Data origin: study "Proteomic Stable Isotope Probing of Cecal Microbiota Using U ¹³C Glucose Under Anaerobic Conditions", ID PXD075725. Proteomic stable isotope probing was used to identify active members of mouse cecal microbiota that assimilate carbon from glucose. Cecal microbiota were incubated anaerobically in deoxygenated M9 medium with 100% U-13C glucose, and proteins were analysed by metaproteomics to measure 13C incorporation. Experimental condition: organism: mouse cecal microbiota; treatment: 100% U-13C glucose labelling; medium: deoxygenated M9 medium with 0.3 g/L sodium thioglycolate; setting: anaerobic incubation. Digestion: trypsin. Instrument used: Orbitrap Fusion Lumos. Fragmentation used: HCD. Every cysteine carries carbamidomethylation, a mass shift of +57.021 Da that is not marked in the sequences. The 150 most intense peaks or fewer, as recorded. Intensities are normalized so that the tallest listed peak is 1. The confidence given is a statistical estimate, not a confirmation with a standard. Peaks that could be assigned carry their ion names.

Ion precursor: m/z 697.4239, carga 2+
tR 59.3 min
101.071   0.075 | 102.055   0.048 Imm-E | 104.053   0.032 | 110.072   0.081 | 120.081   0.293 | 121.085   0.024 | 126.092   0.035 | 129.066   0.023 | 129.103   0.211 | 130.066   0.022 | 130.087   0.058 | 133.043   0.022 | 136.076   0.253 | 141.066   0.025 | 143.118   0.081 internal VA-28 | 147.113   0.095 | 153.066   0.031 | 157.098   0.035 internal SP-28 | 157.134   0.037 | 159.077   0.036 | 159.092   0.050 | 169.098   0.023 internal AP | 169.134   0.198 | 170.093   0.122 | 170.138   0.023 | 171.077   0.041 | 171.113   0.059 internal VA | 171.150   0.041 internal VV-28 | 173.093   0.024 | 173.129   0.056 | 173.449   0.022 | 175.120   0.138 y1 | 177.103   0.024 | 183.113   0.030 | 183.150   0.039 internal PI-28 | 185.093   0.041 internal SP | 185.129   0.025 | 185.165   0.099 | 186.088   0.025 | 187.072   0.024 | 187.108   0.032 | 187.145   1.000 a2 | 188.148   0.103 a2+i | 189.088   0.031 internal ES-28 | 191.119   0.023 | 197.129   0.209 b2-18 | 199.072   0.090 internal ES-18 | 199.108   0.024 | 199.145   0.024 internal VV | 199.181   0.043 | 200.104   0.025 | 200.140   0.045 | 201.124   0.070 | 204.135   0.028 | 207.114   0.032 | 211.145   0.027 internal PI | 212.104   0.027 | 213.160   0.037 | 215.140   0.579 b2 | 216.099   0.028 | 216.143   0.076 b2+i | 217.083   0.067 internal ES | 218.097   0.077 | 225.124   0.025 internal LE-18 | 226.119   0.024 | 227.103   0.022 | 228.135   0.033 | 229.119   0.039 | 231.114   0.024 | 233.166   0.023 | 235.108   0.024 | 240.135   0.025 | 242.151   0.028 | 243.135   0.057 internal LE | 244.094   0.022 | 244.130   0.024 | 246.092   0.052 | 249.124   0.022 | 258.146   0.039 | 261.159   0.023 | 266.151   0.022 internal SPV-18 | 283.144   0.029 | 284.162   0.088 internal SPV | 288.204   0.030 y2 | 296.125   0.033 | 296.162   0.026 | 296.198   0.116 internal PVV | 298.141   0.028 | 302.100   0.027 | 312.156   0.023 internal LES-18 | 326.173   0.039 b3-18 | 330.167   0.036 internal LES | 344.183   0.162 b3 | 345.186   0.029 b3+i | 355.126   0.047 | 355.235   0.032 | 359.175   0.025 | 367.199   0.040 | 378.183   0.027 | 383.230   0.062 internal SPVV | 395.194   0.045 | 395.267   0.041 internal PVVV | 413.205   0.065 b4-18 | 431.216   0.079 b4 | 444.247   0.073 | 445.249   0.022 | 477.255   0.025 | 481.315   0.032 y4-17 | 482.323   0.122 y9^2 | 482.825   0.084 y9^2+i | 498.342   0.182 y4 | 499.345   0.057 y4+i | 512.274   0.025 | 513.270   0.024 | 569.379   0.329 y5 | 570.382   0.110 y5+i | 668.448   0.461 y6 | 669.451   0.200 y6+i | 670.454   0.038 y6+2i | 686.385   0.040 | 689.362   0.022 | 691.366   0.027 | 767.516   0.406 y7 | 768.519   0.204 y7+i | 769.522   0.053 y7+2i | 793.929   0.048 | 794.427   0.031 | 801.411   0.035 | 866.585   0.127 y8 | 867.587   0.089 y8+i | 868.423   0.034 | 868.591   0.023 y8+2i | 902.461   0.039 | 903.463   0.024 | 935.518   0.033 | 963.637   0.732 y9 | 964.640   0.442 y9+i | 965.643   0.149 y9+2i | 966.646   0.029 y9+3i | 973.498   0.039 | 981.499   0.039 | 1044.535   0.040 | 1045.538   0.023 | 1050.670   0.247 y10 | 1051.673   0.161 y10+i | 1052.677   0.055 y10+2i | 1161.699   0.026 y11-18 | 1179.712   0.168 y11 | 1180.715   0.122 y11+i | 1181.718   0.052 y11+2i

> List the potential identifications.
#1 TLESPVVVAPILR (confidence 99%)